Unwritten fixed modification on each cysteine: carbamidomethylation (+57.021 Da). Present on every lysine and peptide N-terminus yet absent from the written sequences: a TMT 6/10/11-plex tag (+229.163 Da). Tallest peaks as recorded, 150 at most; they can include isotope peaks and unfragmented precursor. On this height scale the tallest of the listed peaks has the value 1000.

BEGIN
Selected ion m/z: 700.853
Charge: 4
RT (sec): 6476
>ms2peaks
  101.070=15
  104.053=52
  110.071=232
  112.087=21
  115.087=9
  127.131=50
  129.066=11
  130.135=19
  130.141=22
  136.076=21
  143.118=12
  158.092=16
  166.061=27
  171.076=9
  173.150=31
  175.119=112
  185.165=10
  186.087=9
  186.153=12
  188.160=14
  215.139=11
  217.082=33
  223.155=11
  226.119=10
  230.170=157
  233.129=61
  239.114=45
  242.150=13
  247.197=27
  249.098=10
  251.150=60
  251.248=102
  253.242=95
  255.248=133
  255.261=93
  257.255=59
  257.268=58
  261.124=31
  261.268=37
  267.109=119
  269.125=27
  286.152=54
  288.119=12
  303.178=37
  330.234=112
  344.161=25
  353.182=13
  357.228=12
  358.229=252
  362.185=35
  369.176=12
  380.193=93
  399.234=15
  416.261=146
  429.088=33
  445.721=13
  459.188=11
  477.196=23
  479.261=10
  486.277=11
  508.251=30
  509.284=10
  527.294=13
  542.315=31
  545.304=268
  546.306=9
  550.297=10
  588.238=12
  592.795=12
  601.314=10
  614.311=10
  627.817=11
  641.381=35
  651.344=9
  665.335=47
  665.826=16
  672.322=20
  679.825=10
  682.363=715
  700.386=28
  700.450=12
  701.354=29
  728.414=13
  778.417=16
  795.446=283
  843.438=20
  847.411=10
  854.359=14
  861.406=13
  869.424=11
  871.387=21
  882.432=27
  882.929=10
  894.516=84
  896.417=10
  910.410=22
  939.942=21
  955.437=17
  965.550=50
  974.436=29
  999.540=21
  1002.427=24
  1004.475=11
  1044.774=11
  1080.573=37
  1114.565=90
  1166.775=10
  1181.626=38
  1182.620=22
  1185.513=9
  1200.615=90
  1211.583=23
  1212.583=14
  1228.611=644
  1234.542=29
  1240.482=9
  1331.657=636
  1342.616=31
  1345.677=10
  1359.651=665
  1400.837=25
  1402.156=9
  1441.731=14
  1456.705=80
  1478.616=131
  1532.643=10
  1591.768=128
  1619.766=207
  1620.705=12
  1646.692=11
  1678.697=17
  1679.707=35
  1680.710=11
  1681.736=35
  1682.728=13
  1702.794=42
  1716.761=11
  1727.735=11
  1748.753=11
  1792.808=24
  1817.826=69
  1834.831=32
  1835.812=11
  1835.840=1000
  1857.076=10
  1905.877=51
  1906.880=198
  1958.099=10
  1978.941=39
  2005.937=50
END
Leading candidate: QPSVSDRDNMPYTDAVIHEIQR (0.99)
Modified residues: only the fixed ones
Chemical formula: C116[13C]4H191N34[15N]O40S
Matched intensity: 79%
Protein: Cytochrome P450 2J2-like (A0A3Q2CA23)
Protein positions: 346-367
Protein's organism: Cyprinodon variegatus
Observed mass: 2799.383 Da
Marked peaks:
175.119 y1
303.178 y2
416.261 y3
545.304 y4
682.363 y5
795.446 y6
894.516 y7
965.550 y8
1080.573 y9
1181.626 y10
1441.731 y12
358.229 b1
542.315 b3
641.381 b4
728.414 b5
843.438 b6
999.540 b7
1114.565 b8
1228.611 b9
1359.651 b10
1456.705 b11
1619.766 b12
1835.840 b14
1906.880 b15
2005.937 b16
158.092 y1-NH3
286.152 y2-NH3
399.234 y3-NH3
527.294 y4-H2O
665.335 y5-NH3
778.417 y6-NH3
1211.583 b9-NH3
1342.616 b10-NH3
1702.794 b13-H2O
1817.826 b14-H2O
330.234 a1
1200.615 a9
1331.657 a10
1591.768 a12
217.082 internal TD
223.155 internal IH-CO
233.129 internal PY-CO
239.114 internal HE-CO
242.150 internal IQ
249.098 internal HE-H2O
251.150 internal IH
261.124 internal PY
267.109 internal HE
288.119 internal TDA
362.185 internal IHE-H2O
380.193 internal IHE
477.196 internal PYTD
479.261 internal VIHE
508.251 internal HEIQ
101.070 immonium Q
104.053 immonium M
110.071 immonium H
112.087 immonium R-NH3
136.076 immonium Y
230.170 intact tag
127.131 reporter
130.135 reporter
130.141 reporter
546.306 y4 iso1
1182.620 y10 iso1
1212.583 b9-NH3 iso1

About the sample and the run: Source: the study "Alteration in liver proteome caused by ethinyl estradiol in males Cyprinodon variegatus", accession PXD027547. Sample from Cyprinodon variegatus. Conditions of this sample: run type: fraction series; material: liver; sex: male; TMT mix: 5 ethinyl estradiol 100 ng/L pools and 5 solvent control (DMSO) pools; time: 7 days exposure. Proteins were cut into peptides with trypsin. Which instrument? LTQ Orbitrap Elite.